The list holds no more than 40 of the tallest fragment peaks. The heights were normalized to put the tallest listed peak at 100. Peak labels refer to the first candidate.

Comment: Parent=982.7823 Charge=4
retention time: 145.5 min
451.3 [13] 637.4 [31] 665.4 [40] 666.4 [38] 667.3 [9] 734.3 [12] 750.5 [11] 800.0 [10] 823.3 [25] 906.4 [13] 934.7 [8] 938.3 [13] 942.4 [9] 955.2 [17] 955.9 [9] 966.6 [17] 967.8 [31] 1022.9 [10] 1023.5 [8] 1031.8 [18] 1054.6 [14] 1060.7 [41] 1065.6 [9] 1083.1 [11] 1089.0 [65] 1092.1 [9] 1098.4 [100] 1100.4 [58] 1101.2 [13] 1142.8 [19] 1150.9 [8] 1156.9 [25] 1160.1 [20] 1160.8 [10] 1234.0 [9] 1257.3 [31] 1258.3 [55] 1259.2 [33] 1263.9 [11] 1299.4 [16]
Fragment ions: y(1) 451.3 | y(2) 637.4 | b(3) 665.4 | y(3) 750.5 | y(8) 2+ 823.3 | b(19) 3+ 906.4 | y(19) 3+ 942.4 | y(5) 966.6 | y(11) 2+ 967.8 | y(12) 2+ 1031.8 | b(23) 3+ 1060.7 | y(6) 1065.6 | y(23) 3+ 1089.0 | b(24) 3+ 1098.4 | y(13) 2+ 1100.4 | b(18) 2+ 1142.8 | y(14) 2+ 1156.9 | b(25) 3+ 1160.1 | y(16) 2+ 1263.9 | y(17) 2+ 1299.4
Proposed peptides: {"[TMTpro]-NMDPLNDNIATLLHQSSDK[TMTpro]FVSELWK[TMTpro]": "very high"}
Elemental formula: C157[13C]21H282N38[15N]6O52S | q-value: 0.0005 | Source protein: Myosin-9 (MYH9, P35579) | Position in protein: 588-613 | Taxon: Homo sapiens | Measured neutral mass: 3927.100 Da

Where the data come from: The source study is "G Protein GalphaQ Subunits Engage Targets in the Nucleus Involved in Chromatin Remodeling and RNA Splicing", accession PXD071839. The sample comes from Homo sapiens. The sample: strain: HEK293A; material: cells; extract: streptavidin pulldown of biotinylated proteins; multiplexed conditions: Galphaq(Q209L)-TurboID, Galphaq(wild type)-TurboID, TurboID-CaaX control. Proteins were proteolysed with trypsin. Recorded with CID fragmentation (instrument: Orbitrap Fusion). Fragments were measured at unit resolution, so match them within 0.5 m/z.